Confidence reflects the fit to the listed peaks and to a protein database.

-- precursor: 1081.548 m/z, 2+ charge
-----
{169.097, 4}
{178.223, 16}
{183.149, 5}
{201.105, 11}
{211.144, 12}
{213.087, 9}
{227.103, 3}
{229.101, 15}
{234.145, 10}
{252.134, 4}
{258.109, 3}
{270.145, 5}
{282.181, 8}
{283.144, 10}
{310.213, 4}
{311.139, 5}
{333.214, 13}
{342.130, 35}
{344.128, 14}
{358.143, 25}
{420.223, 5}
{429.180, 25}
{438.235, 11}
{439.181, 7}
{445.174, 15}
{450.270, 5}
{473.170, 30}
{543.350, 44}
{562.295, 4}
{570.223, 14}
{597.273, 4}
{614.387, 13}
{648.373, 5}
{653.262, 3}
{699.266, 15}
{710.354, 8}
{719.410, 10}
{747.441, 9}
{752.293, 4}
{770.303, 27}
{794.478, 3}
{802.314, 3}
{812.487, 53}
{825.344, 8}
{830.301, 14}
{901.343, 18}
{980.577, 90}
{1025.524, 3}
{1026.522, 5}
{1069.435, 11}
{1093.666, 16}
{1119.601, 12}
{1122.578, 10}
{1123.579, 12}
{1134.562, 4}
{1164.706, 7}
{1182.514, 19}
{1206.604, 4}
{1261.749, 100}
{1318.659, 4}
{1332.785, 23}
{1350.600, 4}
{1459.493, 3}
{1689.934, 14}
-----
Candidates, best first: {"MPDEPMEAPALPAPTAPIVSK": 0.99}
PTMs: none
Formula: C96H156N22O30S2
Calculated mass: 2161.0799 Da
Backbone bonds with an ion: 14 of 20
Fragment annotation:
- 234.145: y2
- 333.214: y3
- 543.350: y5
- 614.387: y6
- 812.487: y8
- 980.577: y10
- 1093.666: y11
- 1164.706: y12
- 1261.749: y13
- 1332.785: y14
- 1689.934: y17
- 229.101: b2
- 344.128: b3
- 473.170: b4
- 570.223: b5
- 830.301: b7
- 901.343: b8
- 1069.435: b10
- 1182.514: b11
- 1350.600: b13
- 794.478: y8-H2O
- 201.105: a2
- 445.174: a4
- 802.314: a7
- 169.097: int(AP)
- 183.149: int(LP-CO)
- 211.144: int(LP)
- 213.087: int(PD)
- 227.103: int(EP)
- 252.134: int(APT-H2O)
- 270.145: int(APT)
- 282.181: int(PAL)
- 310.213: int(PIV)
- 342.130: int(PDE)
- 358.143: int(EPM)
- 429.180: int(PMEA)
- 438.235: int(PAPTA)
- 439.181: int(PDEP)
- 450.270: int(PALPA)
- 597.273: int(PMEAPA)
- 699.266: int(PDEPME)

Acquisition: Taxon: Mus musculus. The sample: strain: TSGFP trophoblast stem cell line; material: trophoblast stem cells; genotype: Tbl1x-3xFlag overexpression; treatment: PD0325901; dose: 3 µM; extract: anti-FLAG co-immunoprecipitation of nuclear extract, on-bead digest; method: Orbitrap Fusion Lumos. The protease here was trypsin. The technique used to fragment the peptides was HCD.